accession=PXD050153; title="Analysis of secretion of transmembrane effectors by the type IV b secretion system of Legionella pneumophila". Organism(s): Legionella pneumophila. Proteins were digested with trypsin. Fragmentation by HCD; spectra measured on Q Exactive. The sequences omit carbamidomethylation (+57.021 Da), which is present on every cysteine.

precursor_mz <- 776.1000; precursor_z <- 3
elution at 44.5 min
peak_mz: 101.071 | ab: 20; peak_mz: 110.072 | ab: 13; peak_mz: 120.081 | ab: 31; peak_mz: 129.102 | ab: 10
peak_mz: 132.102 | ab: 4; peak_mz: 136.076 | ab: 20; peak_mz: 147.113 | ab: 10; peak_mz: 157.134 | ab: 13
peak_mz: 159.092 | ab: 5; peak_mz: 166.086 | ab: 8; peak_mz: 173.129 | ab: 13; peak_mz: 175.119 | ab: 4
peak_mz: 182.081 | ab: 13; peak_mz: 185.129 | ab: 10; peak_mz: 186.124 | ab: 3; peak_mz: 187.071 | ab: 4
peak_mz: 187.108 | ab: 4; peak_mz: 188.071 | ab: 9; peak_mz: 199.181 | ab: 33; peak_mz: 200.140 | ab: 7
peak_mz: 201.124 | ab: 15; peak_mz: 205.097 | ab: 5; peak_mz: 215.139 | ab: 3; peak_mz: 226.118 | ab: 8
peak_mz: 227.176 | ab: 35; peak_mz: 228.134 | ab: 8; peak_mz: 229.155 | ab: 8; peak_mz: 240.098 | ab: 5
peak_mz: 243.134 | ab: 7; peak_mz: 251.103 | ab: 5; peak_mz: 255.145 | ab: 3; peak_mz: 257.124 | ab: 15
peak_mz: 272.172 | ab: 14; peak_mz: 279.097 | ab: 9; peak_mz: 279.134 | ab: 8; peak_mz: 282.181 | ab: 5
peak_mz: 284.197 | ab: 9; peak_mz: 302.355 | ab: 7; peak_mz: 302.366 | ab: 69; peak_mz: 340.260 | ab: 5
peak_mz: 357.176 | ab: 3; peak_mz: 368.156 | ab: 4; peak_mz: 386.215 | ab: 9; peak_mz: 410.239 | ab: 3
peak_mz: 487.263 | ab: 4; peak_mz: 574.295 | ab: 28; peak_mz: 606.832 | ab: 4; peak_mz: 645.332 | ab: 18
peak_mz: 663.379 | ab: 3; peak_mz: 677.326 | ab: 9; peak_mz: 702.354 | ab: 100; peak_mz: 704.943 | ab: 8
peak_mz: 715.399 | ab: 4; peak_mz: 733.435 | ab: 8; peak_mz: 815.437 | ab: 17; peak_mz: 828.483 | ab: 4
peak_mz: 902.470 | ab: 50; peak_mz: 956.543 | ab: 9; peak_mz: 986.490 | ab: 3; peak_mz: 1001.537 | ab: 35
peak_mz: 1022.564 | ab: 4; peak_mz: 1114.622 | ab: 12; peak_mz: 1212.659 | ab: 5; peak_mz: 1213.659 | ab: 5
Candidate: LIINSSSLQQQIVSIGASTNPR - 99%
Mods: none; Theoretical neutral mass: 2325.2652 Da; Error: +5.6 ppm; Matched intensity: 58%; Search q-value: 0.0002; From protein: LPS-assembly lipoprotein LptE (lptE, A0A2S6EZ63); Taxon: Legionella pneumophila; Neutral mass: 2325.278 Da; Stretches of unproven order: N4-S7
Matched peaks: 101.07 (imm. Q), 173.13 (internal-SL-CO), 175.12 (y1), 187.11 (internal-VS), 199.18 (a2), 200.14 (internal-IN-CO), 201.12 (internal-SL), 227.18 (b2), 228.13 (internal-IN), 255.15 (y2-NH3), 257.12 (internal-QQ), 272.17 (y2), 340.26 (b3), 386.22 (y3), 487.26 (y4), 574.30 (y5), 645.33 (y6), 702.35 (y7), 715.40 (b7), 815.44 (y8), 828.48 (b8), 902.47 (y9), 956.54 (b9), 1001.54 (y10), 1114.62 (y11), 1212.66 (b11), 1213.66 (b11 iso1)